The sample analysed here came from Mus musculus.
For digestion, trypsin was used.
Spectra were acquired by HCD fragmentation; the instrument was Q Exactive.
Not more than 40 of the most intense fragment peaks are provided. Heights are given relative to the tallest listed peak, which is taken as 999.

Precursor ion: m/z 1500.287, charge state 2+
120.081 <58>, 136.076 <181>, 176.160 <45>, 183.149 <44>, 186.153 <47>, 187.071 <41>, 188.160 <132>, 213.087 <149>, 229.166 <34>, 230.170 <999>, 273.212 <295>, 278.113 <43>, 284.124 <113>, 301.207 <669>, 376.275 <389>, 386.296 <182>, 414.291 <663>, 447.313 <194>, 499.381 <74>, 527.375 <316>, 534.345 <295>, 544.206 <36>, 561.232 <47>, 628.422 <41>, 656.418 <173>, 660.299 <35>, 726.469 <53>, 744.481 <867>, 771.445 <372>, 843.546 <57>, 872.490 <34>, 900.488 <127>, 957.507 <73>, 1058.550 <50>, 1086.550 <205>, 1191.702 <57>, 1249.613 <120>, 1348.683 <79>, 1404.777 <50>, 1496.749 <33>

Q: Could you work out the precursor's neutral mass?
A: Neutral mass: 2998.559 Da; formula: (m/z − 1.00728) × 2.

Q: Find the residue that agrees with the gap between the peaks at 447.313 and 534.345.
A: The step is 87.032; serine (S) has residue mass 87.032 and matches it.

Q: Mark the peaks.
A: 376.275: y1, 447.313: y2, 534.345: y3, 744.481: y5, 843.546: y6, 1191.702: y9, 301.207: b1, 414.291: b2, 527.375: b3, 656.418: b4, 771.445: b5, 900.488: b6, 957.507: b7, 1086.550: b8, 1249.613: b9, 1348.683: b10, 726.469: y5-H2O, 273.212: a1, 386.296: a2, 499.381: a3, 628.422: a4, 872.490: a6, 1058.550: a8, 187.071: EG internal, 213.087: PD internal, 278.113: YN internal, 284.124: PDA internal, 561.232: PDAYN internal, 660.299: PDAYNV internal, 120.081: imm(F), 136.076: imm(Y), 230.170: tag ion

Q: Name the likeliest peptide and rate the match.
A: {"(tmt)-ALIEDEGEYVFTPDAYNVPLSAK(tmt)": "firm, 99%"}

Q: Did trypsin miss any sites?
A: There are none.

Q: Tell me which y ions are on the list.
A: y1, y2, y3, y5, y6 and y9.

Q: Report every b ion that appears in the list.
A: b1, b2, b3, b4, b5, b6, b7, b8, b9 and b10.